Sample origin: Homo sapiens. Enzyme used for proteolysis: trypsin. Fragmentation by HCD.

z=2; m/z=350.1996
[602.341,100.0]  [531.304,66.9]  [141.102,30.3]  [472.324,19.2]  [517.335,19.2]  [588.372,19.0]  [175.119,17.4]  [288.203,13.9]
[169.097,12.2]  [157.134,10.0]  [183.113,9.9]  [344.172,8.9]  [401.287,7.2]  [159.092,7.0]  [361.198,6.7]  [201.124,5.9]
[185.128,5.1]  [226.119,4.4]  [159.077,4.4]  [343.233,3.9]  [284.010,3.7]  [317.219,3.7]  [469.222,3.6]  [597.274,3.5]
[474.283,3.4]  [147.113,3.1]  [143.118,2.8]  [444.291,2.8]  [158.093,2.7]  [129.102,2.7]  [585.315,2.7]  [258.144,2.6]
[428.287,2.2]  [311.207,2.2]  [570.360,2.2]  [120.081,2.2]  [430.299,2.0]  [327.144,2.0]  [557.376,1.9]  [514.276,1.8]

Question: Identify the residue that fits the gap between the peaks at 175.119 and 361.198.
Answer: Here the gap is 186.079, a match for tryptophan (W) with its residue mass of 186.079.

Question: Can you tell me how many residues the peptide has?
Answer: The peptide is 6 residues long.

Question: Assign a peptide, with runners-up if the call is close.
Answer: PAGLWR
Match confidence: 0.99

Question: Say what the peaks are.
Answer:
a2: 141.102
y1-NH3: 158.093
imm(W): 159.092
b2: 169.097
y1: 175.119
b3: 226.119
y2-NH3: 344.172
y2: 361.198
y3: 474.283
y4-NH3: 514.276
y4: 531.304
y5-NH3: 585.315
y5: 602.341

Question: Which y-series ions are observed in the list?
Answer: y1, y2, y3, y4 and y5.

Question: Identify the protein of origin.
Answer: Arginine-hydroxylase NDUFAF5, mitochondrial (NDUFAF5, Q5TEU4), residues 4 to 9.

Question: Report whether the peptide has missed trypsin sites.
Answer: Missed cleavages: none.

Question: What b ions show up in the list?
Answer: b2 and b3.